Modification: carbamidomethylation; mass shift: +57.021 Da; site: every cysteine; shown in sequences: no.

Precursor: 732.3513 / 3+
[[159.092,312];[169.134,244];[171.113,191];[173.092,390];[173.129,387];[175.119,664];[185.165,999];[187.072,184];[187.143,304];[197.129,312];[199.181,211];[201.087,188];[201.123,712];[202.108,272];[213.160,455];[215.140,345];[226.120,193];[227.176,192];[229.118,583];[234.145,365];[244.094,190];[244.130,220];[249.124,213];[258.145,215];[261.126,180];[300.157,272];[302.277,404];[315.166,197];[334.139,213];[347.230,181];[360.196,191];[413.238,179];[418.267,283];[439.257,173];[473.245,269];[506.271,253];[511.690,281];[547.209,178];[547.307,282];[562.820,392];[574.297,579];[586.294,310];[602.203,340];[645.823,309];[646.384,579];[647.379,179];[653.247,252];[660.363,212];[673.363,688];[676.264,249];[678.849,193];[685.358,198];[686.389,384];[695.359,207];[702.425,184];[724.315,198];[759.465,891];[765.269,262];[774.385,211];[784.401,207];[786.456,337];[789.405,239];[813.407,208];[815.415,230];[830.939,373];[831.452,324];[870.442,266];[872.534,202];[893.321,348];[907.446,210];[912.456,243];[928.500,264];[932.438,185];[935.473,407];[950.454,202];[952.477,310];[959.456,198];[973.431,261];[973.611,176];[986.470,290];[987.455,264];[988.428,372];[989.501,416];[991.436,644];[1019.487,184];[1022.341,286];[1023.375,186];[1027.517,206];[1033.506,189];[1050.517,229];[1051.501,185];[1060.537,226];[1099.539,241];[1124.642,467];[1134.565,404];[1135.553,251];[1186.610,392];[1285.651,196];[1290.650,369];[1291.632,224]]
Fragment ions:
ion	m/z
y2 +SK	234.145
y3 +I	347.230
y4 +A	418.267
y5 +E	547.307
y6 +V	646.384
y7 +L	759.465
y8 +I	872.534
y9 +T	973.611
b5	602.203
b6 +Y	765.269
b7 +Q	893.321
b8++ +E	511.690
b9++ +A	547.209
y4-NH3++	201.123
b11-H2O++	653.247
Best hit: MHM(ox)GEYQEAETILVEAISK
Confidence: 50%
Also possible: M(ox)HMGEYQEAETILVEAISK (45%)
Source protein: Coatomer subunit epsilon (CPC22, D7FXM7)

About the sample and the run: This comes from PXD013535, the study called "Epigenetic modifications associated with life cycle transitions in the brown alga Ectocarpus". The sample was prepared from Ectocarpus siliculosus. Experimental condition: strain: Ec32; material: histones from isolated nuclei; extract: acid-extracted histones, SDS-PAGE gel band, protease digest. The digesting enzyme was trypsin. The peptide ions were fragmented by HCD; the mass spectrometer was Q Exactive HF-X.